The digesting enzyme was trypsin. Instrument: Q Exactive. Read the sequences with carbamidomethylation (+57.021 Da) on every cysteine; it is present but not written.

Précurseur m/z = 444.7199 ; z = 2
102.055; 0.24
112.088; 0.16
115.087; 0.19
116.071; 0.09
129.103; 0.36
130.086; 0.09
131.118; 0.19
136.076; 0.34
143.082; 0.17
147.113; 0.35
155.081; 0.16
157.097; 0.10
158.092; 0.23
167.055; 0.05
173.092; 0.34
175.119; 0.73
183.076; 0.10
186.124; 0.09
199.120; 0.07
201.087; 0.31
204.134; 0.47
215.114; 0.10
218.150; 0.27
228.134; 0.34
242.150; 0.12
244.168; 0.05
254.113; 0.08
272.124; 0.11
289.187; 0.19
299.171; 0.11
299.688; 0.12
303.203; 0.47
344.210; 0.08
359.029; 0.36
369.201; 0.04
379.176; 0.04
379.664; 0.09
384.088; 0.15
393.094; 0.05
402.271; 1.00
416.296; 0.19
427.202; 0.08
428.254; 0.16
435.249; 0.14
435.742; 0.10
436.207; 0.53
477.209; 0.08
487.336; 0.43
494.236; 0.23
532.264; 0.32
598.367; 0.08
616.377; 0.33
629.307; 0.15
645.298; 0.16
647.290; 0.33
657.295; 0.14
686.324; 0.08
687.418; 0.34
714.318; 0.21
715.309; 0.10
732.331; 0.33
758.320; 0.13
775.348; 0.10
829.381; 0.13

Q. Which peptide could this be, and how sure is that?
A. RSSYYGR
How sure: 0.98

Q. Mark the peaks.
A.
175.119,y1+
645.298,y5+
732.331,y6+
494.236,b4+
657.295,b5+
714.318,b6+
158.092,y1-NH3+
215.114,y2-NH3+
715.309,y6-NH3+
477.209,b4-NH3+
629.307,a5+
686.324,a6+
436.207,precursor-NH3++
112.088,R-NH3 immonium
136.076,Y immonium

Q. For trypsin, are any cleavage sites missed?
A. 1 skipped, after R1.

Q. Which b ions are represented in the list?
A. b4, b5 and b6.

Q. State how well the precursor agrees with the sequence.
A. The calculated m/z comes out at 444.7198, for an error of +0.3 ppm.